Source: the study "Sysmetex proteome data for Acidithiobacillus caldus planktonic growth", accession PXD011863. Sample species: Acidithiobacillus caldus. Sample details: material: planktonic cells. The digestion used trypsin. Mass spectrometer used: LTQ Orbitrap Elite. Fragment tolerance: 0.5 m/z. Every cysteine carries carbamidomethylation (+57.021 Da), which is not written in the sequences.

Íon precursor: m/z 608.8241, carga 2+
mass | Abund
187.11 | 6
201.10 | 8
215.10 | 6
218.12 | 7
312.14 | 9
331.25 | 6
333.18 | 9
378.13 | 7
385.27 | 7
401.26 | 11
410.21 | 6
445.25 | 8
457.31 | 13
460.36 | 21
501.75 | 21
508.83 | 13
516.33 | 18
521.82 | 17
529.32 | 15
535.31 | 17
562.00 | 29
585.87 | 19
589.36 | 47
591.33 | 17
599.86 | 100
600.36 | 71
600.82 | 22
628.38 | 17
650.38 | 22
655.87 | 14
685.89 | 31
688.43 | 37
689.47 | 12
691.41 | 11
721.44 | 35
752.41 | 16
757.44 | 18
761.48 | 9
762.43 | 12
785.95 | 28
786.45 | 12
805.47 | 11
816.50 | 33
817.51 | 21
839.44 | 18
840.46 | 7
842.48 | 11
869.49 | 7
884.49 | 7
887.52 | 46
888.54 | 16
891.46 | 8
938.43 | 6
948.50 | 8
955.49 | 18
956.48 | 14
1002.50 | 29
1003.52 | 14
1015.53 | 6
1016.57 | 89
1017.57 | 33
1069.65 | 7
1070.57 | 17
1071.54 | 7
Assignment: VTEAQVEEIAK (confidence 0.99)
Mods: none
Molecular formula: C52H89N13O20
Protein match: Large ribosomal subunit protein uL11 (rplK, A0A1E7YQN5)
Measured neutral mass: 1215.634 Da
Fragment assignments:
y_2 218.12
b_3-H2O 312.14
y_3 331.25
b_4 401.26
y_4 460.36
y_9++ 508.83
b_5 529.32
y_5 589.36
precursor-H2O++ 599.86
b_6 628.38
y_6 688.43
y_6 M+1 689.47
b_7 757.44
y_7 816.50
y_7 M+1 817.51
y_8 887.52
y_8 M+1 888.54
y_9 1016.57
y_9 M+1 1017.57
b_10 1070.57
b_10 M+1 1071.54